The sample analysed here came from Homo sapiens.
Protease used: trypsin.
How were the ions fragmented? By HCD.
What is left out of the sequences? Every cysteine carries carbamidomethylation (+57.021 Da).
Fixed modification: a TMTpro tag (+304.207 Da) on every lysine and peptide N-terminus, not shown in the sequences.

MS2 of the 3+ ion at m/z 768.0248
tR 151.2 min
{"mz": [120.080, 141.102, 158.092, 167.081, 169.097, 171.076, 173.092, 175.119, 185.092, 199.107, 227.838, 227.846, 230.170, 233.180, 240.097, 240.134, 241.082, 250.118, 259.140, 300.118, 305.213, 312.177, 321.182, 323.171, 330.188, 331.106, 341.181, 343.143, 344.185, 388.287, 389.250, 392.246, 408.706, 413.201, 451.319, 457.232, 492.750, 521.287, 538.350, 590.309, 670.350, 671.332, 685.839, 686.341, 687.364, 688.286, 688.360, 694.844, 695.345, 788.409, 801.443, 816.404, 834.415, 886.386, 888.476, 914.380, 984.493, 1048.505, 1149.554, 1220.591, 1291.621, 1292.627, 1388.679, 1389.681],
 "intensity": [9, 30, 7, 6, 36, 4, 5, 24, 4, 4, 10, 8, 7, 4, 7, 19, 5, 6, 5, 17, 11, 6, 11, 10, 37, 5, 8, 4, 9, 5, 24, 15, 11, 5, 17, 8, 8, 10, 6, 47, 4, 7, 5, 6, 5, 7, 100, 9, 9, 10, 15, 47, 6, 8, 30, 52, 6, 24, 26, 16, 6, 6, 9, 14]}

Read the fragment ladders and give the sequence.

The precursor appears at m/z 768.0248 with charge 3+; its neutral mass is 2301.053 Da.

y series from the C-terminal end, starting value H2O + H+ (19.018):
y1 175.119: +156.101 = R
y3 389.250: +214.131 = a mass that would fit L/I + T
y(n) 688.360: +299.110 = an unassigned stretch
y(n) 801.443: +113.083 = L/I
y(n) 888.476: +87.033 = S
y(n) 1048.505: +160.029 = C(+57.02)
y(n) 1149.554: +101.049 = T
y(n) 1220.591: +71.037 = A
y(n) 1291.621: +71.030 = A
y(n) 1388.679: +97.058 = P
Taking the last y ion from MH+ leaves 913.38 = an unassigned stretch

b series read N-terminus first; origin at a proton (1.007):
b1 392.246: +391.239 = S with the terminal +304.21
b2 521.287: +129.041 = E
b3 688.286: +166.999 = S(+79.97)
b5 914.380: +226.094 = a mass that would fit E + P

What the steps support is SES[Phospho]<226.094>PAATCSL<299.110><214.131>R; they leave the rest open. Each L may be isoleucine.

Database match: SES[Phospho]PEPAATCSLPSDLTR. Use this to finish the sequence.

PE weighs 226.095, for the gap of 226.094.
PSD weighs 299.112, for the gap of 299.110.
LT weighs 214.132, for the gap of 214.131.
Peptide mass: 2301.052 Da (calculated).

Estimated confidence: 99%
Annotated peaks:
688.360: y6
914.380: b5
590.309: b3-98
816.404: b5-98
169.097: internal-PA
888.476: y8
141.102: internal-PA-28
1149.554: y10
389.250: y3
1048.505: y9
175.119: y1
240.134: internal-PAA
300.118: internal-PSD
1220.591: y11
392.246: b1
801.443: y7
1389.681: y13 isotope
305.213: cleaved tag
521.287: b2
695.345: y13^2 isotope
694.844: y13^2
1388.679: y13
886.386: a5
341.181: internal-PAAT
671.332: y6-17
158.092: y1-17
688.286: b3
1292.627: y12 isotope
984.493: b7-98
167.081: internal-PS-18
686.341: y13-18^2 isotope
1291.621: y12
687.364: b4-98
413.201: internal-LPSD
685.839: y13-18^2
259.140: y2-17
173.092: internal-AT
670.350: y6-18
185.092: internal-PS